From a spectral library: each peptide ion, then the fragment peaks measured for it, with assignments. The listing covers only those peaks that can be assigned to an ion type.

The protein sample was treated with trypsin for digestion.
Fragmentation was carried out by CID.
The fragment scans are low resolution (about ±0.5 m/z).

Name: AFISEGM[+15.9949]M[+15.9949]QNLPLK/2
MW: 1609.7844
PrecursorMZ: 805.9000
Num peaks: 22
357.34 691 y3
470.43 182 y4
530.32 93 b5-H2O
532.33 75 y9++
548.25 154 b5
584.43 145 y5
597.03 85 y10++
640.37 418 y11++
859.57 187 y7
1006.66 104 y8
1063.57 858 y9
1064.51 148 y9 13C
1141.43 192 b10
1192.60 185 y10
1236.65 113 b11-H2O
1237.61 139 b11-NH3
1254.62 999 b11
1255.64 320 b11 13C
1279.65 353 y11
1280.68 129 y11 13C
1464.68 191 b13
1465.74 84 b13 13C
Match confidence: confident

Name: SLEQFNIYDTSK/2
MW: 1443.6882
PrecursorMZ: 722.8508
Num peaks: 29
330.23 113 b3
335.26 260 y3
430.32 72 a4
432.25 98 y4-H2O
450.26 437 y4
451.23 74 y4 13C
458.24 119 b4
494.31 80 y8++
558.44 115 y9++
577.30 88 a5
587.32 150 b5-H2O
595.33 299 y5-H2O
726.42 146 y6
814.40 89 b7-H2O
815.45 143 b7-NH3
832.48 323 b7
833.42 97 b7 13C
840.42 999 y7
841.44 290 y7 13C
978.49 70 b8-NH3
987.48 879 y8
988.49 369 y8 13C
995.51 156 b8
996.40 82 b8 13C
1098.54 78 y9-NH3
1115.52 555 y9
1116.50 220 y9 13C
1244.60 288 y10
1245.54 125 y10 13C
Match confidence: confident

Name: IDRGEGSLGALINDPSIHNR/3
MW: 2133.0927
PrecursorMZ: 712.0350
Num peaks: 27
272.13 96 y2-NH3
362.44 448 y6++
426.32 184 y3
476.86 128 y8++
478.92 109 b10++
526.33 132 b11-H2O++
533.48 143 y9++
535.43 111 b11++
539.38 135 y4
626.38 227 y5
723.44 999 y6
724.46 236 y6 13C
828.53 144 b8
838.45 258 y7
923.64 162 b18++
952.46 750 y8
956.51 452 b10
957.55 247 b10 13C
1048.54 217 y9-NH3
1049.57 119 y9-NH3 13C
1065.55 232 y9
1066.53 110 y9 13C
1069.57 460 b11
1070.57 205 b11 13C
1182.62 119 b12
1411.68 133 b14
1412.77 133 b14 13C
Match confidence: confident

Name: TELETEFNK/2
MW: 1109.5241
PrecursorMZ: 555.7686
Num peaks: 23
203.12 126 a2
231.13 289 b2
243.17 31 y2-H2O
261.21 34 y2
326.26 40 b3-H2O
344.26 92 b3
408.33 93 y3
409.30 29 y3 13C
473.25 111 b4
474.31 22 b4 13C
621.31 23 y5-NH3
638.34 375 y5
639.35 85 y5 13C
685.28 43 b6-H2O
686.34 12 b6-H2O 13C
703.28 54 b6
704.38 15 b6 13C
749.34 51 y6-H2O
767.38 437 y6
768.35 86 y6 13C
862.47 61 y7-H2O
880.47 999 y7
881.47 292 y7 13C
Match confidence: confident

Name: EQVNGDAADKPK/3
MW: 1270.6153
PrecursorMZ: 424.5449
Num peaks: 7
240.13 176 b2-H2O
339.11 177 b3-H2O or y10+++
449.72 193 y9-NH3++ or y9-H2O++
458.35 999 y9++
507.87 755 y10++
558.31 57 y5
629.35 37 y6
Match confidence: confident